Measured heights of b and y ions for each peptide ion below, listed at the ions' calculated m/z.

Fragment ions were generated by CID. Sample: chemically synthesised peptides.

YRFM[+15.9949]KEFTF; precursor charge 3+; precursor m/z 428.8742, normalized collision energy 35
166.086[400] (y1+)
267.134[40] (y2+)
307.641[20] (b4++)
320.172[120] (b2+)
371.689[30] (b5++)
414.202[200] (y3+)
436.210[20] (b6++)
467.240[10] (b3+)
483.225[170] (y7++)
509.744[130] (b7++)
543.245[20] (y4+)
560.268[1000] (b8++)
561.276[710] (y8++)
614.276[90] (b4+)
671.340[20] (y5+)

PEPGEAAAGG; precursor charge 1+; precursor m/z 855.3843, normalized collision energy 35
510.219[40] (b5+)
581.257[50] (b6+)
629.289[1000] (y8+)
652.294[140] (b7+)
723.331[310] (b8+)
758.332[10] (y9+)
780.352[130] (b9+)

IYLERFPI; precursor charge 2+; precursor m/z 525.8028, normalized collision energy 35
277.155[390] (b2+)
376.223[70] (y3+)
387.729[40] (y6++)
390.239[90] (b3+)
469.261[50] (y7++)
519.281[10] (b4+)
532.324[70] (y4+)
661.367[260] (y5+)
675.382[80] (b5+)
774.451[1000] (y6+)
937.514[70] (y7+)

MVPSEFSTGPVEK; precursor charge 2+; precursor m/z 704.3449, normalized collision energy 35
231.116[10] (b2+)
472.277[30] (y4+)
529.298[20] (y5+)
544.244[10] (b5+)
589.290[1000] (y11++)
630.346[10] (y6+)
691.312[10] (b6+)
717.378[20] (y7+)
864.446[30] (y8+)
879.392[10] (b8+)
936.413[30] (b9+)
1177.573[120] (y11+)

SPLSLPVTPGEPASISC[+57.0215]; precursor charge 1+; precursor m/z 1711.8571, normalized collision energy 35
634.286[250] (y6+)
694.413[20] (b7+)
763.329[40] (y7+)
795.461[50] (b8+)
820.351[20] (y8+)
917.403[1000] (y9+)
949.535[140] (b10+)
1018.451[490] (y10+)
1078.578[190] (b11+)
1214.572[1000] (y12+)
1246.668[60] (b13+)
1327.656[120] (y13+)
1333.700[30] (b14+)
1414.688[50] (y14+)
1446.784[230] (b15+)
1527.772[20] (y15+)
1533.816[70] (b16+)
1624.825[10] (y16+)

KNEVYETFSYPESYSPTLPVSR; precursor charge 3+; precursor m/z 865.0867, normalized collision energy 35
385.232[100] (y7++)
428.748[60] (y8++)
458.272[480] (y4+)
471.256[30] (b4+)
506.243[20] (b8++)
510.280[10] (y9++)
549.759[10] (b9++)
553.796[10] (y10++)
571.356[50] (y5+)
631.290[40] (b10++)
634.320[50] (b5+)
666.843[500] (y12++)
672.404[50] (y6+)
679.817[20] (b11++)
744.338[60] (b12++)
748.375[140] (y13++)
763.362[110] (b6+)
769.457[1000] (y7+)
787.854[120] (b13++)
791.891[120] (y14++)
856.489[540] (y8+)
912.902[540] (b15++)
915.949[60] (y16++)
961.428[40] (b16++)
980.470[40] (y17++)
1011.478[120] (b8+)
1011.952[70] (b17++)
1019.552[170] (y9+)
1062.002[50] (y18++)
1068.494[470] (b18++)
1098.510[110] (b9+)
1106.584[120] (y10+)
1111.536[20] (y19++)
1117.020[20] (b19++)
1166.555[40] (b20++)
1176.057[20] (y20++)
1235.627[30] (y11+)
1261.573[510] (b10+)
1332.679[210] (y12+)
1487.669[20] (b12+)
1574.701[20] (b13+)
1737.764[20] (b14+)
1824.796[30] (b15+)

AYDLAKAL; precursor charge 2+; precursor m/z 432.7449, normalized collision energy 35
132.102[40] (y1+)
201.639[310] (y4++)
203.139[70] (y2+)
235.108[330] (b2+)
331.234[90] (y3+)
350.135[290] (b3+)
367.198[30] (b7++)
397.226[30] (y7++)
402.271[300] (y4+)
463.219[110] (b4+)
515.355[230] (y5+)
534.256[110] (b5+)
630.382[1000] (y6+)
662.351[80] (b6+)
733.388[170] (b7+)
793.445[10] (y7+)

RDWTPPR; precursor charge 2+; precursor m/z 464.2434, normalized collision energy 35
175.119[347] (y1+)
272.135[939] (b2+)
280.135[20] (b4++)
369.224[592] (y3+)
377.188[61] (b6++)
386.193[367] (y6++)
458.215[163] (b3+)
470.272[102] (y4+)
559.262[898] (b4+)
656.315[1000] (b5+)
753.368[306] (b6+)
771.378[490] (y6+)

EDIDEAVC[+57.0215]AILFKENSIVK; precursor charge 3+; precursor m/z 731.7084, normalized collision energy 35
245.077[60] (b2+)
358.161[20] (b3+)
409.243[40] (y7++)
482.777[40] (y8++)
539.319[80] (y9++)
595.861[50] (y10++)
602.230[20] (b5+)
631.379[30] (y11++)
673.268[10] (b6+)
689.383[20] (y6+)
711.395[650] (y12++)
760.929[770] (y13++)
772.336[10] (b7+)
796.447[1000] (y14++)
860.969[420] (y15++)
918.482[720] (y16++)
975.024[190] (y17++)

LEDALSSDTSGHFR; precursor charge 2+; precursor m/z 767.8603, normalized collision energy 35
243.134[20] (b2+)
322.187[60] (y2+)
358.161[80] (b3+)
429.198[90] (b4+)
453.707[20] (y8++)
459.246[40] (y3+)
497.223[80] (y9++)
516.268[110] (y4+)
542.282[70] (b5+)
553.765[40] (y10++)
589.283[120] (y11++)
603.300[110] (y5+)
629.314[40] (b6+)
646.797[210] (y12++)
704.347[250] (y6+)
711.318[30] (y13++)
716.346[20] (b7+)
819.374[180] (y7+)
831.373[40] (b8+)
906.406[410] (y8+)
932.421[20] (b9+)
993.438[1000] (y9+)
1106.522[210] (y10+)
1177.560[40] (y11+)
1213.533[80] (b12+)
1292.587[70] (y12+)
1360.602[40] (b13+)

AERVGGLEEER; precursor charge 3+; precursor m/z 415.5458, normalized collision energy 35
175.119[96] (y1+)
201.087[53] (b2+)
228.632[21] (b4++)
257.143[11] (b5++)
281.627[74] (y4++)
285.653[11] (b6++)
304.162[138] (y2+)
338.169[74] (y5++)
342.195[245] (b7++)
357.188[74] (b3+)
366.680[21] (y6++)
395.190[43] (y7++)
406.717[1000] (b8++)
433.204[489] (y3+)
444.725[21] (y8++)
456.257[43] (b4+)
471.238[106] (b9++)
513.278[117] (b5+)
522.775[181] (y9++)
535.759[32] (b10++)
562.247[542] (y4+)
570.299[149] (b6+)
587.297[64] (y10++)
675.331[21] (y5+)
683.383[309] (b7+)
732.352[11] (y6+)
812.426[21] (b8+)